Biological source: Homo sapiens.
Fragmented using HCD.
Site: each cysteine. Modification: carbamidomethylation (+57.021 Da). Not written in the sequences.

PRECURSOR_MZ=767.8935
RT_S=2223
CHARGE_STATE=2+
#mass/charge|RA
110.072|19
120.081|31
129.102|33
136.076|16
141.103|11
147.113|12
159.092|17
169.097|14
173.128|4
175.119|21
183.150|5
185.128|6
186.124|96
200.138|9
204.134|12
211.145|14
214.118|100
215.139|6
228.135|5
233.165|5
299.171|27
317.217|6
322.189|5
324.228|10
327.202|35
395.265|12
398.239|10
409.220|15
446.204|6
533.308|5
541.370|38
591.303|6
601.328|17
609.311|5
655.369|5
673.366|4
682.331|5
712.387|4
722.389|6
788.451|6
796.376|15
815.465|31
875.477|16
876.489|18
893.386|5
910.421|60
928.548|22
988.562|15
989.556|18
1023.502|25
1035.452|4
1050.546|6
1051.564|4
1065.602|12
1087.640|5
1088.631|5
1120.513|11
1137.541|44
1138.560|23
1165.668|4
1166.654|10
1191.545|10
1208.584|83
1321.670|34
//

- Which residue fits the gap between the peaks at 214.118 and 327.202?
  Peak-to-peak difference 113.084; matches leucine or isoleucine (L/I), residue mass 113.084.

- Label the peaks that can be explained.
  y1 at 175.119; y2 at 322.189; y3 at 409.220; y5 at 682.331; y6 at 796.376; y7 at 910.421; y8 at 1023.502; y9 at 1137.541; y10 at 1208.584; y11 at 1321.670; b2 at 214.118; b3 at 327.202; b4 at 398.239; y7-17 at 893.386; y9-17 at 1120.513; y10-17 at 1191.545; b7-17 at 722.389; a2 at 186.124; int. IA at 185.128; int. NI-28 at 200.138; int. NI at 228.135; int. IAN at 299.171; Imm-F at 120.081

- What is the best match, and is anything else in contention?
  NVIANINNCLSFR (very strong, 99%)